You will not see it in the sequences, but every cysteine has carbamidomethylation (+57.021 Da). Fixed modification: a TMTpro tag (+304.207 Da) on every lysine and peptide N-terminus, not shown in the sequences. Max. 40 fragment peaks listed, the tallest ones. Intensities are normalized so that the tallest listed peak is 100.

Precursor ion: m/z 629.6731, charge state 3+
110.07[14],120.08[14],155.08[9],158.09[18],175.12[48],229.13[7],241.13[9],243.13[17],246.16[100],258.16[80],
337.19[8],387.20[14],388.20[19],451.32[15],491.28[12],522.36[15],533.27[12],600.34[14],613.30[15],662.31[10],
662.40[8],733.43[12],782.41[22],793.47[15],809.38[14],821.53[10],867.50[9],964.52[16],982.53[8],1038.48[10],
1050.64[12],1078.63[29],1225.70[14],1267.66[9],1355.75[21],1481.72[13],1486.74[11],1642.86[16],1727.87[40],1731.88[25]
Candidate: RFAAVTQFEATDAR (prob. 90%)
Mods: only the fixed ones
Elemental formula: C77[13C]7H132N22[15N]2O25
Monoisotopic mass: 1885.9971 Da
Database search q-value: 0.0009
Taxon: Python bivittatus
Order not fixed by the main ion series: R1-V5, T6-Q7, A10-D12
Assigned peaks: 120.08 = imm F | 158.09 = y1-NH3 | 175.12 = y1 | 229.13 = y2-NH3 | 246.16 = y2 | 533.27 = y5 | 662.31 = y6 | 662.40 = b3-NH3 | 733.43 = b4-NH3 | 809.38 = y7 | 1038.48 = y9 | 1050.64 = a7 | 1078.63 = b7 | 1225.70 = b8

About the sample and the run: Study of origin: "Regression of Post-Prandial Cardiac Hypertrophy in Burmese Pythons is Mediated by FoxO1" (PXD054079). The sample was taken from Python bivittatus. The sample: material: heart ventricle tissue; mixed: pooled feeding timepoints (TMT multiplex). The proteins had been digested by trypsin. Spectra from Q Exactive HF-X. Note that fragments of known charge are reported as if singly charged.